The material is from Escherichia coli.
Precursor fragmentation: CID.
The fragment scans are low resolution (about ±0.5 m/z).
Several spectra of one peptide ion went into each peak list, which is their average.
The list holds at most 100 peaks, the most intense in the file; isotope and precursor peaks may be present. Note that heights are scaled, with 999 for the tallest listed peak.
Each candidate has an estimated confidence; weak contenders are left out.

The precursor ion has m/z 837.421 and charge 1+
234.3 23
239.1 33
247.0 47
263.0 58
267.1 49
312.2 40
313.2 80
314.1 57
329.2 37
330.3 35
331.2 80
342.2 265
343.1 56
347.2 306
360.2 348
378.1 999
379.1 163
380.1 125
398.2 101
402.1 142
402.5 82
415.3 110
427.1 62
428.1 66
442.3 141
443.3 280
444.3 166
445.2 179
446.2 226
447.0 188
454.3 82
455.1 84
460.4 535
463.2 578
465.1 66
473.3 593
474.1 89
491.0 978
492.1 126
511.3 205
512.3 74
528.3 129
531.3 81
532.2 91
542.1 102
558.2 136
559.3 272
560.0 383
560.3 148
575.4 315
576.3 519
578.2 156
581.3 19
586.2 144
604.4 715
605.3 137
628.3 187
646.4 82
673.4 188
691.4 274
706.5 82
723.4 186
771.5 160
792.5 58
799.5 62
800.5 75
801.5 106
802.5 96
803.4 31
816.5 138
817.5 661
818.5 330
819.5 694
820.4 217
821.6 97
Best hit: MMDLISK (99%)
Chemical formula: C35H64N8O11S2
Share of listed intensity explained: 45%
Cleavages seen: 6 of 6
Protein match: PTS system mannose-specific EIIAB component (manX, P69797)
Protein positions: 314-320
Organism: Escherichia coli
Residues whose order the peaks leave open: none
Peak labels: 347.2 y3, 460.4 y4, 575.4 y5, 706.5 y6, 378.1 b3, 604.4 b5, 691.4 b6, 442.3 y4-H2O, 360.2 b3-H2O, 473.3 b4-H2O, 586.2 b5-H2O, 673.4 b6-H2O, 463.2 a4, 576.3 a5, 819.5 parent-H2O, 379.1 b3 iso1, 474.1 b4-H2O iso1, 605.3 b5 iso1